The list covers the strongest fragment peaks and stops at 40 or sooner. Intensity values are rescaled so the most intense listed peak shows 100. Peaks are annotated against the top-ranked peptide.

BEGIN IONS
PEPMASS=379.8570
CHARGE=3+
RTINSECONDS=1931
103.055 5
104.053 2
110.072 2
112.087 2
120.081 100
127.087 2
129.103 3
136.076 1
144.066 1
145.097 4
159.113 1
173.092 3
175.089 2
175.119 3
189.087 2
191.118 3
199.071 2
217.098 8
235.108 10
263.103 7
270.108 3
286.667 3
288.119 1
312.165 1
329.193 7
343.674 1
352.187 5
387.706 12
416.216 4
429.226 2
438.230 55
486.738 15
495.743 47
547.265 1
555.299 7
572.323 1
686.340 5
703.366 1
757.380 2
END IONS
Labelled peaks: M immonium 104.053; R-NH3 immonium 112.087; F immonium 120.081; internal TA-CO 145.097; internal TA 173.092; y1 175.119; a2 235.108; b2 263.103; internal DTA-H2O 270.108; y5++ 286.667; internal DTA 288.119; y3-NH3 312.165; y3 329.193; y6-NH3++ 343.674; y6++ 352.187; y7++ 387.706; y8-H2O++ 429.226; y8++ 438.230; y9-H2O++ 486.738; y9++ 495.743; y5-NH3 555.299; y5 572.323; y6-NH3 686.340; y6 703.366; y7-NH3 757.380
Peptide matches: {"FDTAMSRPGR": "confident, 99%"}
Modifications: none; Formula: C47H76N16O15S; Explained intensity: 89%; Measured neutral mass: 1136.549 Da; Order not fixed by the main ion series: S6-R7, P8-G9

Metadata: The sample was prepared from Homo sapiens. Conditions of this sample: material: cells; extract: HLA class I bound peptides (immunoprecipitation); method: Q Exactive. Fragmentation type: HCD.